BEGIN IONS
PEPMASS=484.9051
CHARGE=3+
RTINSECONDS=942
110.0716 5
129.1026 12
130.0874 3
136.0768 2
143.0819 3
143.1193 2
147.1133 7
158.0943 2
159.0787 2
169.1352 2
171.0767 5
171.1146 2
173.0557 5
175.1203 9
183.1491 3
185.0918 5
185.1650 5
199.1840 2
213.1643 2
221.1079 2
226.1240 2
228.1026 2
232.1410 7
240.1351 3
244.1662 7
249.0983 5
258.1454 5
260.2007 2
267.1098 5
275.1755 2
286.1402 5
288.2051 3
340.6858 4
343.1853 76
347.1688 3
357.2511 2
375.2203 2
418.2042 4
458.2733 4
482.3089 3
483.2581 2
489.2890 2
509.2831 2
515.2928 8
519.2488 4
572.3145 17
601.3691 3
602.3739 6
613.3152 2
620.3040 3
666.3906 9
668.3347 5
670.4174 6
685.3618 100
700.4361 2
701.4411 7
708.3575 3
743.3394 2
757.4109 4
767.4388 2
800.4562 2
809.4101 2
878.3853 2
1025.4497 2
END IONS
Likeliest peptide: LGEKFEETTADGR [0.90]
PTMs: none; Backbone bonds with an ion: 9 of 12; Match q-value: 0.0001; Protein: Fatty acid-binding protein 5 (FABP5, P55052); Position in protein: 69-81; Taxon: Bos taurus
Ion assignments:
143.1193  a2
158.0943  y1-NH3
171.1146  b2
175.1203  y1
232.1410  y2
347.1688  y3
418.2042  y4
519.2488  y5
620.3040  y6
878.3853  y8
1025.4497  y9

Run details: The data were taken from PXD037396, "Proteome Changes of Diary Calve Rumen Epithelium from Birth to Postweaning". Organism: Bos taurus. Recorded for this sample: strain: Holstein; material: rumen epithelium. The proteins were cleaved with trypsin. Fragment spectra were generated by HCD and measured on Q Exactive HF.